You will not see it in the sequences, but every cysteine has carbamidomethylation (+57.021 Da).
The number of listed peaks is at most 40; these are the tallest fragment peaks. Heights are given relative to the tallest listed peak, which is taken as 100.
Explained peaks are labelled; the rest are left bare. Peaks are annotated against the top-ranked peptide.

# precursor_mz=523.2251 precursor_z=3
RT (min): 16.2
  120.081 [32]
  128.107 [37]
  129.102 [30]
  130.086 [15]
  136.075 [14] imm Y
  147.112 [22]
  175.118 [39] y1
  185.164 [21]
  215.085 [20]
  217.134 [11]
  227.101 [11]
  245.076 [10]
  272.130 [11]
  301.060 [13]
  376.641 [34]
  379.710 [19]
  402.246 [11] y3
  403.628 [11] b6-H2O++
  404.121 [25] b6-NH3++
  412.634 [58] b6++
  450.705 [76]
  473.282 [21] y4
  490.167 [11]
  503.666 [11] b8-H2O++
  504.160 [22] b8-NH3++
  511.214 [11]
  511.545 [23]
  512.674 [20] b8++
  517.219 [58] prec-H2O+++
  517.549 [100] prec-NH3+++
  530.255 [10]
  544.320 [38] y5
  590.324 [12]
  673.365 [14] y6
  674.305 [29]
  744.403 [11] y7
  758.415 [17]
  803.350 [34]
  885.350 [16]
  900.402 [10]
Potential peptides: {"QNYHQDAEAAINR + a calcium ion in place of two protons (+37.947 Da) (site open)": "90%"}

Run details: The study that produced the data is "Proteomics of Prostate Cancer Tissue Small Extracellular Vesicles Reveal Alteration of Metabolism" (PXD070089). The sample derives from Mus musculus. Recorded for this sample: material: prostate tissue small extracellular vesicles; extract: ultracentrifugation with iodixanol density cushion. Enzymatic digestion was performed using trypsin. Acquisition: HCD on Q Exactive HF.